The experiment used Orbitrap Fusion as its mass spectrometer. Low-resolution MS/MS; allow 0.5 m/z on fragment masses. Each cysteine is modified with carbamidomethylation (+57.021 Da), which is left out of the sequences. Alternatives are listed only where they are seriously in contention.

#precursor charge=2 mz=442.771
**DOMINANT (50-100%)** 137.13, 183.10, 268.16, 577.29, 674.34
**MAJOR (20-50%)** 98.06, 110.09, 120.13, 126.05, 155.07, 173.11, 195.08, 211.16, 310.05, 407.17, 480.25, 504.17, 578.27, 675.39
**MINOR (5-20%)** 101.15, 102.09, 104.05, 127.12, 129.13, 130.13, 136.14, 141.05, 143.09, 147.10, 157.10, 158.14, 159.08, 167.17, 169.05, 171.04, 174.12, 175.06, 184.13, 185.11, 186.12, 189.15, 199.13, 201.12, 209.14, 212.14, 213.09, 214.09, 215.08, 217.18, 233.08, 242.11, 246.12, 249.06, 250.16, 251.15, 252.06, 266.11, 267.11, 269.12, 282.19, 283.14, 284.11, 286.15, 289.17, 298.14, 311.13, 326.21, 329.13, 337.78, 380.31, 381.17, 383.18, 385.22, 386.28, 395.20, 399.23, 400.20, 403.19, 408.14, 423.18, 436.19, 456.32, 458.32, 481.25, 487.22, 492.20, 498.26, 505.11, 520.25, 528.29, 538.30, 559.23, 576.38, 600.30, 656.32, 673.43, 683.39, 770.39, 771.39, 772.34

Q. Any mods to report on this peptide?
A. Yes, list a heavy SILAC label on K8.

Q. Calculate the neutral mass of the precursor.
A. 883.527 Da, the result of (m/z minus 1.00728) times 2.

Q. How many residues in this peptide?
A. 8 amino acid residues.

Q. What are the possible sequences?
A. LPPPPDIK[+8.0142] (secure, 99%)

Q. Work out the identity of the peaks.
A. y1 155.07, y2 268.16, y3 383.18, y4 480.25, y5 577.29, y5^2 289.17, y6 674.34, y6^2 337.78, y7 771.39, y7^2 386.28, b2 211.16, y1-H2O 137.13, y2-H2O 250.16, y6-H2O 656.32, a2 183.10, y4 iso1 481.25, y5 iso1 578.27, y6 iso1 675.39, y7 iso1 772.34

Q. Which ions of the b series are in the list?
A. b2.

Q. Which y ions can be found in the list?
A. y1, y2, y3, y4, y5, y6 and y7.

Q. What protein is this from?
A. RNA-binding protein FXR1 (FXR1, P51114), residues 49 to 56.

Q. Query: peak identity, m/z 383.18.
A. At m/z 383.18: y3, corresponding to the last 3 residues (DIK), charge 1+.